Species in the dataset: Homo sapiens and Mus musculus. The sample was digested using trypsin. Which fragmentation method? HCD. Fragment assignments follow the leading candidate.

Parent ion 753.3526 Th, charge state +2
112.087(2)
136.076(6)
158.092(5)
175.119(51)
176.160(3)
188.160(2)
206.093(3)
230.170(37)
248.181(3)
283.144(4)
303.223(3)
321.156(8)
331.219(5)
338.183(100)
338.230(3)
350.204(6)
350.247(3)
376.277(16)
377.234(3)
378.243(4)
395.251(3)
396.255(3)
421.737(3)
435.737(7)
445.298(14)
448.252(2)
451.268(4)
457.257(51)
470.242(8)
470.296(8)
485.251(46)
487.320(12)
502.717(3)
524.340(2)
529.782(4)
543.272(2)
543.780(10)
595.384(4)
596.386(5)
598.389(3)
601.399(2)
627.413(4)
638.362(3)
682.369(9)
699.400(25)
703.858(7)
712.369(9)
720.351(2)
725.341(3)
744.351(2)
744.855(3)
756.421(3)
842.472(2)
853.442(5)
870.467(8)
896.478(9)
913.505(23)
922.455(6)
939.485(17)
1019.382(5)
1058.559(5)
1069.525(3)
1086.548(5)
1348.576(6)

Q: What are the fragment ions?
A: y1 +R = 175.119, y2 +Y = 338.183, y3 +F = 485.251, y8 = 1019.382, b1 +[TMT6plex]-T = 331.219, b2 +R = 487.320, b4 +PD = 699.400, b5 +G = 756.421, b6 +N = 870.467, b6^2 = 435.737, y1-17 = 158.092, y2-17 = 321.156, b2-17 = 470.296, b4-17 = 682.369, b6-17 = 853.442, b7-17^2 = 502.717, a1 = 303.223, a6 = 842.472, precursor-18^2 = 744.351, immonium R-17 = 112.087, immonium Y = 136.076, tag ion = 230.170, precursor-18^2 isotope = 744.855

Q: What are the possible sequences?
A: {"[TMT6plex]-TRPDGNC[Trioxidation]FYR": "strong"}

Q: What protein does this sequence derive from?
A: Ubiquitin thioesterase OTUB1 (OTUB1, Q96FW1, Homo sapiens), residues 85 to 94; number of other genes with the same peptide: 1.

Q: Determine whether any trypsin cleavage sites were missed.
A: No missed sites.